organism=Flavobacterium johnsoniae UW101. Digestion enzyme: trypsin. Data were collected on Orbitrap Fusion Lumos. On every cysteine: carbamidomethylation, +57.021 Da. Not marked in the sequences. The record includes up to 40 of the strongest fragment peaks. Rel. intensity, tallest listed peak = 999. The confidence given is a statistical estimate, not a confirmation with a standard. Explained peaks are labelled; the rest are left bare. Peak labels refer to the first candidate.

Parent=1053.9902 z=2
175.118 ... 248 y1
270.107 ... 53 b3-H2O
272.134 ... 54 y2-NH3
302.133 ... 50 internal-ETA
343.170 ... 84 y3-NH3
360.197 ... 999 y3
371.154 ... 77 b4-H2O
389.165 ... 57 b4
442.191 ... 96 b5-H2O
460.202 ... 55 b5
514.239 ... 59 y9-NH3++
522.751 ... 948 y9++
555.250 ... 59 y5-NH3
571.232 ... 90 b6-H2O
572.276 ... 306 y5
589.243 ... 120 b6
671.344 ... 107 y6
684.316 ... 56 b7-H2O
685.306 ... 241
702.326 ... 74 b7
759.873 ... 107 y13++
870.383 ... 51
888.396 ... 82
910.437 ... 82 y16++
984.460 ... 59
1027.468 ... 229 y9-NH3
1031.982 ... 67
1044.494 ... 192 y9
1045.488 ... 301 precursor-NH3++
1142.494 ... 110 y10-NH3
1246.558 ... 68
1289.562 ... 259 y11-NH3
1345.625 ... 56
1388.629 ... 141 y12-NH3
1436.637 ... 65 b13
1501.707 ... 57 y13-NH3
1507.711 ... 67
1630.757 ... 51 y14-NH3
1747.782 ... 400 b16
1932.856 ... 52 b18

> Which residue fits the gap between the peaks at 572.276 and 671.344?
A gap of 99.068 fits valine (V), residue mass 99.068.

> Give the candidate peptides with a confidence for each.
1. ASETAELVFDGCRVPDANR: near certain

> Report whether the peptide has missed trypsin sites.
The missed-cleavage count is 1, with no cut after R13.